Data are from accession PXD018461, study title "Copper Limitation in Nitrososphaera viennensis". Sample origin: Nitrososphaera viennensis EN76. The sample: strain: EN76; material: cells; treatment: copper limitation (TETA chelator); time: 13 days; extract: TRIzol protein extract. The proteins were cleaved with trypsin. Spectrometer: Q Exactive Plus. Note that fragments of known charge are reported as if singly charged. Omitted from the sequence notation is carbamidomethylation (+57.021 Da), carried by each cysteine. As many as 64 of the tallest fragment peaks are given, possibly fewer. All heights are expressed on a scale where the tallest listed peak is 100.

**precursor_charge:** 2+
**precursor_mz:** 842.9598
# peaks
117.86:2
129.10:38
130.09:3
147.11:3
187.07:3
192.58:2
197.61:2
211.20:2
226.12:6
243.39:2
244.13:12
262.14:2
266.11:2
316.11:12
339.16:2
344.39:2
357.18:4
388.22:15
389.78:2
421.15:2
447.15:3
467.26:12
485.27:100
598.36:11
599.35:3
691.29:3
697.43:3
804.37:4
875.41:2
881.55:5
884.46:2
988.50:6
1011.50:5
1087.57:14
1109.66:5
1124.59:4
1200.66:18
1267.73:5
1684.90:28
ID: SSDKGTDIAIVLPPGSK
P(correct): 99%
Lower-ranked matches: nothing close
Modifications: none
Theoretical neutral mass: 1683.9043 Da
Intensity explained: 74%
Organism: Nitrososphaera viennensis
Observed mass: 1683.905 Da
Order taken from the database: S1-K4, G5-T6, P14-S16
Peak labels: y5 = 485.27 | y1-18 = 129.10 | b12 = 1200.66 | y4 = 388.22 | b11 = 1087.57 | DK internal = 244.13 | y5-18 = 467.26 | y6 = 598.36 | b10 = 988.50 | y13 = 1267.73 | y11 = 1109.66 | y9 = 881.55 | b8 = 804.37 | y1 = 147.11 | b7 = 691.29 | y7 = 697.43 | y1-17 = 130.09 | b9 = 875.41